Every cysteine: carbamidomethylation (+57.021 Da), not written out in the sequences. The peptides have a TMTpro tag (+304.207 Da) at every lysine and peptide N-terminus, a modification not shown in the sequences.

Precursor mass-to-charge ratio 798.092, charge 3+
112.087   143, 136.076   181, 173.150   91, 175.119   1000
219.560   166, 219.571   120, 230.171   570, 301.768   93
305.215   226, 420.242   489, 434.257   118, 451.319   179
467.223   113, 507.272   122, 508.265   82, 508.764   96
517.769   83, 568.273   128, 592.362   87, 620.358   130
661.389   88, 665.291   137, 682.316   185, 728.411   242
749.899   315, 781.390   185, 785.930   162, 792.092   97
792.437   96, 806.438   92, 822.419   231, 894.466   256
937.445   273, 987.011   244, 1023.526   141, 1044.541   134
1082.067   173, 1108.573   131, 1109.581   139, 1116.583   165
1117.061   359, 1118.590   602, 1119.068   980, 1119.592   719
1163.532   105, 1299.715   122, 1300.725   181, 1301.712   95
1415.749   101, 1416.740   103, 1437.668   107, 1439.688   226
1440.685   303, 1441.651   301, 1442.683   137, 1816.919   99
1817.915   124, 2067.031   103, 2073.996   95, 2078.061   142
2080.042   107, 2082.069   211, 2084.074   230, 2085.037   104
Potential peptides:
1. DSLSDDKEIVNTYER (prob. 0.99)
Calculated monoisotopic mass: 2391.2415 Da; Explained intensity: 39%; Backbone bonds with an ion: 11 of 14; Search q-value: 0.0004; Precursor neutral mass: 2391.254 Da; Stretches of unproven order: S4-D5, K7-E8, Y13-E14
Annotation:
ion	m/z
y1	175.119
y3	467.223
y4	568.273
y5	682.316
y6	781.390
y7	894.466
y9++	728.411
y10++	785.930
y14++	987.011
b1	420.242
b2	507.272
b3	620.358
b5	822.419
b6	937.445
b8++	749.899
b9++	806.438
b14++	1109.581
y5-NH3	665.291
a3	592.362
prec-H2O+++	792.092
imm R-NH3	112.087
imm Y	136.076
cleaved tag	305.215

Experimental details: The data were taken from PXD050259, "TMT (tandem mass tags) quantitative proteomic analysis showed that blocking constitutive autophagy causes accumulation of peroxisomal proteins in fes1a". The sample was prepared from Arabidopsis thaliana. Experimental condition: material: seedlings; medium: MS solid medium. The protease used was trypsin. Spectra were recorded on Q Exactive HF using HCD fragmentation.